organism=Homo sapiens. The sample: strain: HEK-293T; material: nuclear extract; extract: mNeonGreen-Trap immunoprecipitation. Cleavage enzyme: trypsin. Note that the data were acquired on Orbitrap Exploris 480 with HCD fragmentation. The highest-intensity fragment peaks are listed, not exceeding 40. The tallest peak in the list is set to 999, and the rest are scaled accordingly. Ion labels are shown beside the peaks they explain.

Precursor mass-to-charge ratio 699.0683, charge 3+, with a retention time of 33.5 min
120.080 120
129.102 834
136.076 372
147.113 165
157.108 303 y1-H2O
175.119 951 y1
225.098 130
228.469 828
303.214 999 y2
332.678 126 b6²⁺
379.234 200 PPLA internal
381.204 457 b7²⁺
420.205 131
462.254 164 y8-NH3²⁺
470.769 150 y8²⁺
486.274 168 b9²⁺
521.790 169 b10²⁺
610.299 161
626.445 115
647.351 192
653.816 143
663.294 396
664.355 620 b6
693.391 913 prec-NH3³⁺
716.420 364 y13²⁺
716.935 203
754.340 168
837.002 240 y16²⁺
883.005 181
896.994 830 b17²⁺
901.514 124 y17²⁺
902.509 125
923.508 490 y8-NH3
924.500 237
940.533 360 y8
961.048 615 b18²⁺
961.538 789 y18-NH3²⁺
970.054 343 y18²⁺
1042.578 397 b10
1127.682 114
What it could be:
* RHEAAVPPLAIPSARPEKR 0.99
Modifications: none; Molecular formula: C92H155N31O25; Theoretical neutral mass: 2094.1810 Da; Precursor error: +1.0 ppm; Intensity explained: 68%; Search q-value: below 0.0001; From protein: Zinc finger CCCH domain-containing protein 14 (ZC3H14, Q6PJT7); Location: 109-127; Observed mass: 2094.183 Da; Residues the ladder does not order: A4-V6, P8-L9, P12-E17